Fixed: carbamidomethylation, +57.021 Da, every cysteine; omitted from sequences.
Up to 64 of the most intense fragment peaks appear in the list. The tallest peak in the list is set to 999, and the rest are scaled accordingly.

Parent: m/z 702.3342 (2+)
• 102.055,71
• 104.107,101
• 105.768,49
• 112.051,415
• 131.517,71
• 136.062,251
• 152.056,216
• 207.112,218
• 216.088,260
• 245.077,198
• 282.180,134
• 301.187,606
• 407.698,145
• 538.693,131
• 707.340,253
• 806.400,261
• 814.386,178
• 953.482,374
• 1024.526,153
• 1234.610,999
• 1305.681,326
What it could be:
* VS[+79.9663]LAFVNYEPGK 0.90
Chemical formula: C62H95N14O21P
Calculated monoisotopic mass: 1402.6534 Da
Explained intensity: 34%
Cleavages seen: 5 of 11
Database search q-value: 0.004
Taxon: Exaiptasia diaphana
Neutral mass: 1402.654 Da
Residues whose order the peaks leave open: V1-L3, N7-E9, P10-K12
Ion assignments: Imm-E = 102.055, b3-H3PO4+ = 282.180, y3+ = 301.187, y6+ = 707.340, y7+ = 806.400, y8+ = 953.482, y9+ = 1024.526

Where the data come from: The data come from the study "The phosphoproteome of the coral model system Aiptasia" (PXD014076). Sample from Exaiptasia diaphana. Conditions of this sample: material: whole anemones; extract: TiO2 phosphopeptide enrichment after high pH fractionation. Digestion was done with trypsin. Peaks come from MaxQuant's processed lists, in which most multiply charged fragments are given as 1+.